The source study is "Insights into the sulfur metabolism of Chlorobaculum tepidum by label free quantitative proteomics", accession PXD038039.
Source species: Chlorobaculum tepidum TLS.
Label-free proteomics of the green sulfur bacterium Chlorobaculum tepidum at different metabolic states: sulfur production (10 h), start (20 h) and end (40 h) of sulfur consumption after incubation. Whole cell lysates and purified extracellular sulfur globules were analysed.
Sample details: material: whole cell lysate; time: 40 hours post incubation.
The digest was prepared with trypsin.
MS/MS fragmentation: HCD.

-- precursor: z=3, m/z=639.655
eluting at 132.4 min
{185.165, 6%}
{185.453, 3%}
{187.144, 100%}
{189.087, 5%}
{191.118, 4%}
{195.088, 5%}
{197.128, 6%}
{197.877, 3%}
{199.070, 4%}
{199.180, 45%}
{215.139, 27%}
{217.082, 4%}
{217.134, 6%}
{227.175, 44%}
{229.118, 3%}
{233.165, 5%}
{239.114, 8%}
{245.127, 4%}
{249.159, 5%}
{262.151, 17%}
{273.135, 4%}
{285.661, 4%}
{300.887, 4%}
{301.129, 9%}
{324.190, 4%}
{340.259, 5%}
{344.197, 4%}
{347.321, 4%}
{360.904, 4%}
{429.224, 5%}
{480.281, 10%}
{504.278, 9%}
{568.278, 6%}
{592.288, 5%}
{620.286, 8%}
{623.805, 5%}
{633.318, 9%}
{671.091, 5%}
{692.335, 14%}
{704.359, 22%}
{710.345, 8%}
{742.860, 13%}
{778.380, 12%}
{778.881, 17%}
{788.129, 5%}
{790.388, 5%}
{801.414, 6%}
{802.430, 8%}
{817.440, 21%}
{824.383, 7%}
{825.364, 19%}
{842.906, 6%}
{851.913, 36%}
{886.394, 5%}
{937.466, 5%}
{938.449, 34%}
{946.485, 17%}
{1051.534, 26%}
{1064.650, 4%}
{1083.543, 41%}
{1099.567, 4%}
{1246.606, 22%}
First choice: TLFATHYHELAELESR (99%)
Modifications: none
Formula: C86H129N23O27
Calculated mass: 1915.9428 Da
Share of listed intensity explained: 58%
Cleavages seen: 12 of 15
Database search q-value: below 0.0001
From protein: DNA mismatch repair protein MutS (mutS, Q8KCC0)
Residues: 739-754
Neutral mass: 1915.943 Da
Peak assignments: 187.14: a2; 1083.54: y9; 851.91: y14^2; 215.14: b2; 704.36: y6; 1246.61: y10; 817.44: y7; 778.88: y13^2 M+1; 262.15: y2; 946.49: y8; 692.34: y11^2; 742.86: y12^2; 778.38: y13^2; 504.28: y4; 301.13: int(HY); 633.32: y5; 239.11: int(TH); 842.91: y14-18^2; 197.13: b2-18; 568.28: y14^3; 623.81: y10^2; 189.09: int(ES-28); 217.08: int(ES); 199.07: int(ES-18); 245.13: y2-17; 273.14: int(HY-28); 344.20: b3-18